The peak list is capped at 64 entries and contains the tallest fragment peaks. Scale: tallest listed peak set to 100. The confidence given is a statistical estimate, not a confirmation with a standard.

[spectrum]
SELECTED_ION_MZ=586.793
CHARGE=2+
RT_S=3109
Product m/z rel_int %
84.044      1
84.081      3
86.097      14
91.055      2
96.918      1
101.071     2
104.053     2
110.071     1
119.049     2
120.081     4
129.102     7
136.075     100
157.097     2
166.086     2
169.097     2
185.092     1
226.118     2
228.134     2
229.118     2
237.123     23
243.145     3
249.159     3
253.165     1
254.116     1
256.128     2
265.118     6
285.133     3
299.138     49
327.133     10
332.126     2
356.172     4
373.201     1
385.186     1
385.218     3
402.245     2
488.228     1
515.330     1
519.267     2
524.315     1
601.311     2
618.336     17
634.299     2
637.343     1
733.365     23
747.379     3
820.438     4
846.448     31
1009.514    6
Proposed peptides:
  YYIDCIRQV, probability 0.99
Mods: none | Molecular formula: C53H81N13O15S | Matched intensity: 74% | Bonds covered: 6 of 8 | Source protein: Fatty acid synthase (FASN, P49327) | Species: Homo sapiens | Observed mass: 1171.571 Da
Fragment annotation: 84.044 = Imm-Q-NH3, 86.097 = Imm-L/I, 101.071 = Imm-Q, 136.075 = Imm-Y, 228.134 = y2-H2O, 229.118 = y2-NH3, 299.138 = a2, 327.133 = b2, 332.126 = int(IDC), 373.201 = int(CIR), 385.218 = y3-NH3, 402.245 = y3, 488.228 = int(DCIR), 515.330 = y4, 601.311 = y5-NH3, 618.336 = y5, 733.365 = y6, 846.448 = y7, 1009.514 = y8

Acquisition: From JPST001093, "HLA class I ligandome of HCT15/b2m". Material from Homo sapiens was analysed. These are peptides measured without any protease digest. Recorded on Q Exactive.